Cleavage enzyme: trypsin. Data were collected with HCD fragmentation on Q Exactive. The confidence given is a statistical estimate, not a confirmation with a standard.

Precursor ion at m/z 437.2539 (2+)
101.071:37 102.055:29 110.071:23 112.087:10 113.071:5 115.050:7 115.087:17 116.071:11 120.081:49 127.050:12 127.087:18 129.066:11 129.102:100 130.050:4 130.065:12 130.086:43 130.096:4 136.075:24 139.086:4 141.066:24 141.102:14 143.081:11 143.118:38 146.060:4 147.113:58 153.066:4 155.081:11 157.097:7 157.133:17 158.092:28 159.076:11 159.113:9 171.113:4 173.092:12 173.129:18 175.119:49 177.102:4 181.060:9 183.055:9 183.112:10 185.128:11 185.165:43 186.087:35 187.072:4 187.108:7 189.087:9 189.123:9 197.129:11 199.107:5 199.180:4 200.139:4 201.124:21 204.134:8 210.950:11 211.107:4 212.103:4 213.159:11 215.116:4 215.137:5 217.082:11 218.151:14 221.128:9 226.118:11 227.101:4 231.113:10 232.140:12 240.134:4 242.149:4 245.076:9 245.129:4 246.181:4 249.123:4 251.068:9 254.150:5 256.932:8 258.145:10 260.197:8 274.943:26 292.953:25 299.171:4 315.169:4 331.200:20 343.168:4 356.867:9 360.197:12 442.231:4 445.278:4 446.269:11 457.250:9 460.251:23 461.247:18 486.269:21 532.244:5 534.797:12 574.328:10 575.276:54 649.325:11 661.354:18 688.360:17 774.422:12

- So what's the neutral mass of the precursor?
  First m/z − 1.00728, then × 2: 872.493 Da.

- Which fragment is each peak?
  [(147.113, "y1 +K"), (218.151, "y2 +A"), (445.278, "y4 +LN"), (574.328, "y5 +E"), (661.354, "y6 +S"), (774.422, "y7 +L"), (213.159, "b2 +VL"), (129.102, "y1-18"), (130.086, "y1-17"), (200.139, "y2-18"), (201.124, "y2-17"), (315.169, "y3-17"), (185.165, "a2"), (102.055, "imm. E")]

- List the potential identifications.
  VLSELNAK, probability 0.99

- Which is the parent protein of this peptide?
  Glutamate decarboxylase (D9Q98_000232, A0A9D4Z1F6), residues 278 to 285.